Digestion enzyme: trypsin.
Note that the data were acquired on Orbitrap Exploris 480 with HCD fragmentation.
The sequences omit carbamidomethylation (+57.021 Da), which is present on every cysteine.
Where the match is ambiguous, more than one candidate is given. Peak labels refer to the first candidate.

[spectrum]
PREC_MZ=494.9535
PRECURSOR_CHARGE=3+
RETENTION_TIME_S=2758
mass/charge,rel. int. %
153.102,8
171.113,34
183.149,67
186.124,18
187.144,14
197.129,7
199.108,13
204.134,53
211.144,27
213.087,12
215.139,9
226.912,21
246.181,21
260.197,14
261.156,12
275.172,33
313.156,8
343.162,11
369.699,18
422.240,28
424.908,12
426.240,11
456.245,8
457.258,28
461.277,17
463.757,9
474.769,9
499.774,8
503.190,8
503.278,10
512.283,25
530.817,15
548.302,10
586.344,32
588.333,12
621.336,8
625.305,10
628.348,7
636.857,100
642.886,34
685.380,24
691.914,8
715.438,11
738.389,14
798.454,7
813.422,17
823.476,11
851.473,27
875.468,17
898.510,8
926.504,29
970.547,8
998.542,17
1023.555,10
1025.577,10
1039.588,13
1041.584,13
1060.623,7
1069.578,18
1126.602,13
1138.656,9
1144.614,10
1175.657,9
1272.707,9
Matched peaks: 204.134 y2, 275.172 y3, 422.240 y4, 1060.623 y9, 530.817 y9²⁺, 1175.657 y10, 588.333 y10²⁺, 1272.707 y11, 636.857 y11²⁺, 424.908 y11³⁺, 685.380 y12²⁺, 457.258 y12³⁺, 211.144 b2, 474.769 b8²⁺, 186.124 y2-H2O, 628.348 y11-NH3²⁺, 183.149 a2, 625.305 internal PDQQR, 738.389 internal PDQQRL
Match: IPPDQQRLIFAGK, probability 0.99
Modified residues: none | Elemental formula: C68H111N19O18 | Calculated mass: 1481.8354 Da | Precursor error: +2.2 ppm | Explained intensity: 43% | Measured neutral mass: 1481.839 Da | Peptide ends: one end was not made by the enzyme | Order not shown by the fragments: Q5-L8, G12-K13